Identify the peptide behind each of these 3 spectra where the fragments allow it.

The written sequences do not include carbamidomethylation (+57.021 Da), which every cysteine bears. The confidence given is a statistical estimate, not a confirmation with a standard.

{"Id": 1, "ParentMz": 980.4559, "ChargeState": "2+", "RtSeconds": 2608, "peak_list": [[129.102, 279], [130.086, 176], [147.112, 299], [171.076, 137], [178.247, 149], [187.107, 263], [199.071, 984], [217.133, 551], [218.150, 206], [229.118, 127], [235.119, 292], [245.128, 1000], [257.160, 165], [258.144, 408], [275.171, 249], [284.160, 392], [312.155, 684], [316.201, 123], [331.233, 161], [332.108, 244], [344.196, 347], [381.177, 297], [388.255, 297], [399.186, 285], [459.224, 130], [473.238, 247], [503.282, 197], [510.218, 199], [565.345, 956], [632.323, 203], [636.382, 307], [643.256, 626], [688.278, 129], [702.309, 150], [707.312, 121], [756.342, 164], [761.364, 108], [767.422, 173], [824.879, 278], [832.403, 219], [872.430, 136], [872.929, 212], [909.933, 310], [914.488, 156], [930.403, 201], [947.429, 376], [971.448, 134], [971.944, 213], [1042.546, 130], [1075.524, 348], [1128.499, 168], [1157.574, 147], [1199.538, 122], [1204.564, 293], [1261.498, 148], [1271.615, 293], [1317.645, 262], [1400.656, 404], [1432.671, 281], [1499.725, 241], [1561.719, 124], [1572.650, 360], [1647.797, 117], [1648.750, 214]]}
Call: [Delta:H(2)C(2)]-DGLSEDLEKDAEEDLQK [probable, 90%]
Protein: Ribosome-recycling factor (frr, A0A0H5B560)
Location: 147-163
Explained peaks: 147.11 y1 | 275.17 y2 | 388.26 y3 | 503.28 y4 | 632.32 y5 | 761.36 y6 | 832.40 y7 | 947.43 y8 | 1075.52 y9 | 1204.56 y10 | 1317.65 y11 | 1432.67 y12 | 1561.72 y13 | 1648.75 y14 | 824.88 y14 2+ | 909.93 y16 2+ | 199.07 b2 | 312.16 b3 | 399.19 b4 | 643.26 b6 | 756.34 b7 | 1128.50 b10 | 1199.54 b11 | 1572.65 b14 | 129.10 y1-H2O | 130.09 y1-NH3 | 257.16 y2-H2O | 258.14 y2-NH3 | 930.40 y8-NH3 | 381.18 b4-H2O | 510.22 b5-H2O | 171.08 a2 | 284.16 a3 | 971.45 prec-H2O 2+ | 971.94 prec-NH3 2+ | 229.12 int. DL | 332.11 int. SED

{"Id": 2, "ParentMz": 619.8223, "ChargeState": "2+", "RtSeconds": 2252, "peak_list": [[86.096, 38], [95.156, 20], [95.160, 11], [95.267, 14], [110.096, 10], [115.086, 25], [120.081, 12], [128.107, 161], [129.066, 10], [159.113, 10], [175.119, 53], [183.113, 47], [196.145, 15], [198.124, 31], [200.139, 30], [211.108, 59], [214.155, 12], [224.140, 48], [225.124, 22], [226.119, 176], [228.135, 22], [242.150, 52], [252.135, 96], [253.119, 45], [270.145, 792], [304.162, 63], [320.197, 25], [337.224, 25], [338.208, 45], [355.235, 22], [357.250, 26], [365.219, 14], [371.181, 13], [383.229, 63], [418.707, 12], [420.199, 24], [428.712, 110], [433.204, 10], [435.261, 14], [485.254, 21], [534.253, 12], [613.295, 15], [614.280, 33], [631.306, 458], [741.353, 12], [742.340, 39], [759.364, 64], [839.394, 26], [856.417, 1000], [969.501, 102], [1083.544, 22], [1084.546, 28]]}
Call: [Acetyl]-LNLPQPTEER [favoured, 80%]
Explained peaks: 175.12 y1 | 304.16 y2 | 433.20 y3 | 534.25 y4 | 631.31 y5 | 759.36 y6 | 856.42 y7 | 428.71 y7 2+ | 969.50 y8 | 485.25 y8 2+ | 1083.54 y9 | 270.15 b2 | 383.23 b3 | 613.30 y5-H2O | 614.28 y5-NH3 | 741.35 y6-H2O | 742.34 y6-NH3 | 371.18 y6-H2O 2+ | 839.39 y7-NH3 | 420.20 y7-NH3 2+ | 252.14 b2-H2O | 253.12 b2-NH3 | 365.22 b3-H2O | 128.11 a1 | 242.15 a2 | 355.24 a3 | 198.12 int. PQ-CO | 200.14 int. NL-CO | 226.12 int. PQ | 228.14 int. NL | 86.10 immonium L/I | 1084.55 y9 isotope

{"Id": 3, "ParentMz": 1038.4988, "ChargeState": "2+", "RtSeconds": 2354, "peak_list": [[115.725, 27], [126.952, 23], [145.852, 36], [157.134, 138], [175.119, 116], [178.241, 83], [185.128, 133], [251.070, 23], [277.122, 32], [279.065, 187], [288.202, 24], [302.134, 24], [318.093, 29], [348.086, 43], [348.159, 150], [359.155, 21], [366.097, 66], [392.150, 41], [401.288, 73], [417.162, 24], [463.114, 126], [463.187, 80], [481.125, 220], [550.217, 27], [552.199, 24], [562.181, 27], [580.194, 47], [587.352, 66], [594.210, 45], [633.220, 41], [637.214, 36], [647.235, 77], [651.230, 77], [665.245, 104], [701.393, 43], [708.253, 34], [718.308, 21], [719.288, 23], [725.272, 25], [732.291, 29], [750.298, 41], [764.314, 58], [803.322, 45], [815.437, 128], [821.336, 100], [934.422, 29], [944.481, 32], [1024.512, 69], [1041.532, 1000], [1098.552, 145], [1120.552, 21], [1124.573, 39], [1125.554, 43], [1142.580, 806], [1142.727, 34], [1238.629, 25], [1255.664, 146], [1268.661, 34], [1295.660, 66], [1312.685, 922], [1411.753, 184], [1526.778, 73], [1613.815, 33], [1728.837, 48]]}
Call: AIM[Dioxidation]DSDVGITPENNGELIR [probable, 90%]
Elemental formula: C85H142N24O34S
Protein: Ribosome-recycling factor (frr, A0A0H5B560)
Location: 83-101
Explained peaks: 175.12 y1 | 288.20 y2 | 401.29 y3 | 587.35 y5 | 701.39 y6 | 815.44 y7 | 944.48 y8 | 1041.53 y9 | 1142.58 y10 | 1255.66 y11 | 1312.69 y12 | 1411.75 y13 | 1526.78 y14 | 1613.82 y15 | 1728.84 y16 | 185.13 b2 | 348.16 b3 | 463.19 b4 | 550.22 b5 | 665.25 b6 | 764.31 b7 | 821.34 b8 | 934.42 b9 | 1024.51 y9-NH3 | 1124.57 y10-H2O | 1125.55 y10-NH3 | 1238.63 y11-NH3 | 1295.66 y12-NH3 | 647.24 b6-H2O | 803.32 b8-H2O | 157.13 a2 | 251.07 int. M[Dioxidation]D-CO | 277.12 int. IM[Dioxidation] | 279.07 int. M[Dioxidation]D | 302.13 int. SDV | 318.09 int. DSD | 348.09 int. M[Dioxidation]DS-H2O | 359.16 int. SDVG | 366.10 int. M[Dioxidation]DS | 392.15 int. IM[Dioxidation]D | 417.16 int. DSDV | 481.13 int. M[Dioxidation]DSD

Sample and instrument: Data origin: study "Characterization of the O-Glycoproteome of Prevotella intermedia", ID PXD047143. Species sampled: Prevotella intermedia ATCC 25611 = DSM 20706. Experimental condition: strain: ATCC 25611. The protease used was trypsin. Instrument used: Orbitrap Fusion Lumos. Fragmentation used: HCD.